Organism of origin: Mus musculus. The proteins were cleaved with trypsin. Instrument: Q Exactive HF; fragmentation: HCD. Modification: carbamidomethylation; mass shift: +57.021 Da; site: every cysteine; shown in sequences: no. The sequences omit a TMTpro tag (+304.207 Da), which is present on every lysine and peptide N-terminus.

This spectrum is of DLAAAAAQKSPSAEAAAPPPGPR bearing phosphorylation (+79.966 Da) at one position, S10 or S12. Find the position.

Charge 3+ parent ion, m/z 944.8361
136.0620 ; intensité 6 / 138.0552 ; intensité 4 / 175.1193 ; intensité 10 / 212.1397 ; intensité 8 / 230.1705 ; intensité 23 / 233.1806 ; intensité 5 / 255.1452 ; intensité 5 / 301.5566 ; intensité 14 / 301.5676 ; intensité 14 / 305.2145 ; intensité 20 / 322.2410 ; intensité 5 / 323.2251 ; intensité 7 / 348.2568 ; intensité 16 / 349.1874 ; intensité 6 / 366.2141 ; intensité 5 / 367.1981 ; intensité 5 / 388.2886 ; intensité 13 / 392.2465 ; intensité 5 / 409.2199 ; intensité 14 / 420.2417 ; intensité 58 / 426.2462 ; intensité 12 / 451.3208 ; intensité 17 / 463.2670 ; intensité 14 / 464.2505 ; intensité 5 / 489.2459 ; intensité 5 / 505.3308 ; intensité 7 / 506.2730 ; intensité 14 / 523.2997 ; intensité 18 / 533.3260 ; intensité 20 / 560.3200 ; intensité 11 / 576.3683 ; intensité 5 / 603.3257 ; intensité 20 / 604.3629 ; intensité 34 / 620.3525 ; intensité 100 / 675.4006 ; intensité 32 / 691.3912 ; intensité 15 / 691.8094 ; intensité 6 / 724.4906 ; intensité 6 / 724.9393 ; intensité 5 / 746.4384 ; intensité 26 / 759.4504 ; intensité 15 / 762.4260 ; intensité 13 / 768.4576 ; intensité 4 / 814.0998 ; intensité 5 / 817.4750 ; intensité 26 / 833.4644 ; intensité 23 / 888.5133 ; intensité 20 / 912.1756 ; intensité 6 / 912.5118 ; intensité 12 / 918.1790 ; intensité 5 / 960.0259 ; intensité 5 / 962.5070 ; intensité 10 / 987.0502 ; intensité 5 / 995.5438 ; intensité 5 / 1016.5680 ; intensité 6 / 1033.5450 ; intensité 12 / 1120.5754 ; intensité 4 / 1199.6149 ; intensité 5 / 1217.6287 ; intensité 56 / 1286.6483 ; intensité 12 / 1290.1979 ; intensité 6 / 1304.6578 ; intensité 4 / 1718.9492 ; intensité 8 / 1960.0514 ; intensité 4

The residue carrying it is S10: DLAAAAAQKS[Phospho]PSAEAAAPPPGPR. Checked against y12 at 1120.5754 and y13 at 1217.6287: S10 fits, no fit for S12.

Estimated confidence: 0.99
Fragment ions:
* 175.1193 = y1
* 426.2462 = y4
* 523.2997 = y5
* 620.3525 = y6
* 691.3912 = y7
* 762.4260 = y8
* 833.4644 = y9
* 962.5070 = y10
* 1033.5450 = y11
* 1120.5754 = y12
* 1217.6287 = y13
* 420.2417 = b1
* 533.3260 = b2
* 604.3629 = b3
* 675.4006 = b4
* 746.4384 = b5
* 817.4750 = b6
* 888.5133 = b7
* 1016.5680 = b8
* 724.9393 = b9^2
* 255.1452 = y2-NH3
* 409.2199 = y4-NH3
* 506.2730 = y5-NH3
* 603.3257 = y6-NH3
* 1199.6149 = y13-H2O
* 1286.6483 = y14-H3PO4
* 1718.9492 = y15-H3PO4
* 759.4504 = b10-H3PO4^2
* 987.0502 = b15-H3PO4^2
* 392.2465 = a1
* 505.3308 = a2
* 576.3683 = a3
* 912.1756 = parent-H3PO4^3
* 349.1874 = internal PPPG
* 305.2145 = cleaved tag
* 912.5118 = parent-H3PO4^3 iso1